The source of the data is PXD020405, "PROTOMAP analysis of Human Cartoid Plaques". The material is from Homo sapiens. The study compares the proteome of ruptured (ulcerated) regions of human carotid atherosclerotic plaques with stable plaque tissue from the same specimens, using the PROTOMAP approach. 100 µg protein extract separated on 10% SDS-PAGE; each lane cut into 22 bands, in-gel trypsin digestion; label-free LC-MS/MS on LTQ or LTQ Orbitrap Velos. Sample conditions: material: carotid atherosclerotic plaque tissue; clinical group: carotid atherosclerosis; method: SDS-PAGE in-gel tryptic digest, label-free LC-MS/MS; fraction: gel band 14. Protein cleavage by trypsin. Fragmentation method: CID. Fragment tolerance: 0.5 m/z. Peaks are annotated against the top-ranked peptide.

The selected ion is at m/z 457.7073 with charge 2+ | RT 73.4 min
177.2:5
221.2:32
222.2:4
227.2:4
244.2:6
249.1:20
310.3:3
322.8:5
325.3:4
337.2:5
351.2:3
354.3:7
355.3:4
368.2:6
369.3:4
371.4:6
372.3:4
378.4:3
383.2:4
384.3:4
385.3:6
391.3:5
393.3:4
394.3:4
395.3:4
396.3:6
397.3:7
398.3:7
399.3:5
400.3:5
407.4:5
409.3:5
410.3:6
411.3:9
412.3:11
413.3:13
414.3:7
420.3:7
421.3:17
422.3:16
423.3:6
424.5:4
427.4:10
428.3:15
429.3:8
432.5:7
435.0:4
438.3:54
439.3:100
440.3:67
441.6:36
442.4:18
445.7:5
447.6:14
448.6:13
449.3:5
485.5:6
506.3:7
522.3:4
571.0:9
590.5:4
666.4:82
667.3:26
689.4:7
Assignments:
mz,ion
221.2,a2
244.2,y2
249.1,b2
368.2,a3
391.3,y3
396.3,b3
506.3,b4-H2O
666.4,y5
667.3,y5 iso1
Peptide call: M(+15.99)TFQM(+15.99)PK 95%
Modifications: oxidation on M1 and oxidation on M5; Chemical formula: C39H63N9O12S2; Calculated monoisotopic mass: 913.4038 Da; Precursor error: -4.1 ppm; Backbone bonds with an ion: 4 of 6; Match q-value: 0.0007; Protein match: Myozenin-1 (MYOZ1, Q9NP98); Location: 238-244; Species: Homo sapiens; Residues the ladder does not order: M1-T2, P6-K7